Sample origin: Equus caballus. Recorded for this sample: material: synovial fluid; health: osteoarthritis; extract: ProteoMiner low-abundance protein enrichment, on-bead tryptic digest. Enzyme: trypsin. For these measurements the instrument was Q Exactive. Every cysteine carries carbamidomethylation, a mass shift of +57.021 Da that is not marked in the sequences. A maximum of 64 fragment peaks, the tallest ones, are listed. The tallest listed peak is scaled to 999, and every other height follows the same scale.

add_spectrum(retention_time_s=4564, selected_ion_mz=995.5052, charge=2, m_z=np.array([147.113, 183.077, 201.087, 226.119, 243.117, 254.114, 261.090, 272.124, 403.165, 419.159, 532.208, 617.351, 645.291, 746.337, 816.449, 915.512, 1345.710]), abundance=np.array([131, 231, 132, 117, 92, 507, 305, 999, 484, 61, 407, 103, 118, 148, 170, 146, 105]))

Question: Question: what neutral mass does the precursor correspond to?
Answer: A neutral mass of 1988.996 Da follows from (m/z − 1.00728) × 2.

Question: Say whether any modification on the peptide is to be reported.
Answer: Yes. Mods: acetylation on the N-terminus.

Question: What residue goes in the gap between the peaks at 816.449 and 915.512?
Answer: gap=99.063; residue=valine (V); residue mass=99.068

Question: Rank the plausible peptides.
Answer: (+42.01)-ASAMELTSEIVAQEELVK
P(correct): 0.99

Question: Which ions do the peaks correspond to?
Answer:
147.113	y1+
617.351	y5+
816.449	y7+
915.512	y8+
1345.710	y12+
201.087	b2+
272.124	b3+
403.165	b4+
532.208	b5+
645.291	b6+
746.337	b7+
183.077	b2-H2O+
254.114	b3-H2O+
261.090	ME internal
419.159	SAME internal

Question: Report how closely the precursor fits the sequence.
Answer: Referenced to the computed m/z of 995.5061, the error is -0.9 ppm.

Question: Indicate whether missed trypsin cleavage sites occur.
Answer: Zero.

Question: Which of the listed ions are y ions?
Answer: y1, y5, y7, y8 and y12.